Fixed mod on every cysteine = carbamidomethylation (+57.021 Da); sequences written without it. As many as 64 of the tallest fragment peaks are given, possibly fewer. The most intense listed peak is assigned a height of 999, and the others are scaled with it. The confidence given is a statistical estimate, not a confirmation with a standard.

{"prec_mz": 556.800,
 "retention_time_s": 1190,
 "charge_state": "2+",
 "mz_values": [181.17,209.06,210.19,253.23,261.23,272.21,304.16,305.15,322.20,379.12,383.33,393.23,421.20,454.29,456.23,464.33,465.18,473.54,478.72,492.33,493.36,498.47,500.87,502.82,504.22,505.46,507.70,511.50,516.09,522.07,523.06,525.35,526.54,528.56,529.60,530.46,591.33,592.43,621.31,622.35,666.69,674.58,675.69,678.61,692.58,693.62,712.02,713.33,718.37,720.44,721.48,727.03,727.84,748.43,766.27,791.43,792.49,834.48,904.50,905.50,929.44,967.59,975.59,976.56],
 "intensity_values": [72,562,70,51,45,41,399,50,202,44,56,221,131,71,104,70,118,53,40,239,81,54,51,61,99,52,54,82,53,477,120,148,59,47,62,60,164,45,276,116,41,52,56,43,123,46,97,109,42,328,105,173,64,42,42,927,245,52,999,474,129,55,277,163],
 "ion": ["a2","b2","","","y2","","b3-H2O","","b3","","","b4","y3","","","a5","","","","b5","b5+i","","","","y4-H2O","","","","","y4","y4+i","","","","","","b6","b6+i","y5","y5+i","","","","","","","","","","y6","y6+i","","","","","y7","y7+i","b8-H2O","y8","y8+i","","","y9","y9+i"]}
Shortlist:
* HAIAVVTCNK - 0.99
Formula: C47H81N15O14S
Calculated monoisotopic mass: 1111.5808 Da
Bond coverage: 8 of 9
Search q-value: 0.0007
Protein match: 40S small subunit ribosomal protein uS9 (A0A7L5NVG8)
Measured neutral mass: 1111.585 Da
Residues whose order the peaks leave open: N9-K10

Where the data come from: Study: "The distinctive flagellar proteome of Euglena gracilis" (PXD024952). This one is from Euglena gracilis. Proteomic study of the flagella and pellicle of the photosynthetic protist Euglena gracilis. Isolated flagellar and pellicle fractions were each compared with whole cell lysate, three replicates each, to find proteins enriched in each fraction. Protein digestion was performed with trypsin. Peptides were fragmented with CID and the spectra were recorded on LTQ Orbitrap Velos. MS2 resolution: low (0.5 m/z tolerance).